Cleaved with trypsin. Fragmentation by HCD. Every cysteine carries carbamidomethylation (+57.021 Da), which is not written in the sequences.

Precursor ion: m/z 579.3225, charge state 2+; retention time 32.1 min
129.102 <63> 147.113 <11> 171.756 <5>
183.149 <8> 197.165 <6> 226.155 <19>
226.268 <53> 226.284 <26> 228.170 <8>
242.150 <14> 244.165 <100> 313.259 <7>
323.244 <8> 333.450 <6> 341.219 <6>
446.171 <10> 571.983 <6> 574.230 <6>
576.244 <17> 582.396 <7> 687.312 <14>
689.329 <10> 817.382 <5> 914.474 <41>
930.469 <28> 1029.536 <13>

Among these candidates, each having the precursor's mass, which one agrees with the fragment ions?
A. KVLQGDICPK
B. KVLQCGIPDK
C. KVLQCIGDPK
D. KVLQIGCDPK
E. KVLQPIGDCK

Choice D (KVLQIGCDPK). b and y ions that find a matching peak: 8 for A, 6 for B, 8 for C, 10 for D and 6 for E.

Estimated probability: 0.99
Identified fragments: [(129.102, "y1-H2O"), (147.113, "y1"), (226.155, "y2-H2O"), (228.170, "b2"), (242.150, "int(LQ)"), (244.165, "y2"), (313.259, "a3"), (323.244, "b3-H2O"), (341.219, "int(VLQ)"), (446.171, "int(IGCD)"), (576.244, "y5"), (582.396, "b5"), (689.329, "y6"), (817.382, "y7"), (914.474, "b8"), (930.469, "y8"), (1029.536, "y9")]